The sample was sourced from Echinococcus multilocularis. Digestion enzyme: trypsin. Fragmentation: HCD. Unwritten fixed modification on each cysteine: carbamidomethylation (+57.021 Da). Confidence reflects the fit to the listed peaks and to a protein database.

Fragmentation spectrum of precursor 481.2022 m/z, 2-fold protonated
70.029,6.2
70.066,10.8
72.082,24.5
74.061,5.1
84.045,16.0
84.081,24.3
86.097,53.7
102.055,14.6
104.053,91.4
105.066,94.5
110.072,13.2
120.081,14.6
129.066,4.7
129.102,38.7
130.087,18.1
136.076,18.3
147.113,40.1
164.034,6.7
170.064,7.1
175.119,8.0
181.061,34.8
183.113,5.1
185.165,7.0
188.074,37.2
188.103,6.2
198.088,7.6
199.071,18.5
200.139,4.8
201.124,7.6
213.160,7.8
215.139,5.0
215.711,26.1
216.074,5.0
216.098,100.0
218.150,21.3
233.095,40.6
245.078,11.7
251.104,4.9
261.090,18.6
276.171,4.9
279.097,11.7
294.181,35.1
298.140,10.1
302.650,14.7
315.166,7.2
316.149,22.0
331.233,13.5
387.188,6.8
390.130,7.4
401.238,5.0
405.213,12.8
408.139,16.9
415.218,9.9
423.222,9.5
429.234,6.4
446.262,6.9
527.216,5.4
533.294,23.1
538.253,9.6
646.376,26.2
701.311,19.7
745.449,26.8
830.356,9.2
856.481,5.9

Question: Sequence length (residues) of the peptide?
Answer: Peptide length = 7 residues.

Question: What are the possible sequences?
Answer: MEYDEFK
P(correct): 99%
Close rivals: none

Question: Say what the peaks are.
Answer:
imm(E-H2O): 84.045
imm(K-NH3): 84.081
imm(E): 102.055
imm(M): 104.053
imm(F): 120.081
y1-H2O: 129.102
y1-NH3: 130.087
imm(Y): 136.076
y1: 147.113
a2: 233.095
b2: 261.090
y2-H2O: 276.171
y2: 294.181
internal EYD-H2O: 390.130
y3-H2O: 405.213
internal EYD: 408.139
y3: 423.222
y4: 538.253
y5: 701.311
y6: 830.356
Likely also present: SQVLSDLAK [z=2] - b2 216.098, y2 218.150, b3 315.166, y3 331.233, y4 446.262, y5 533.294, y6 646.376, y7 745.449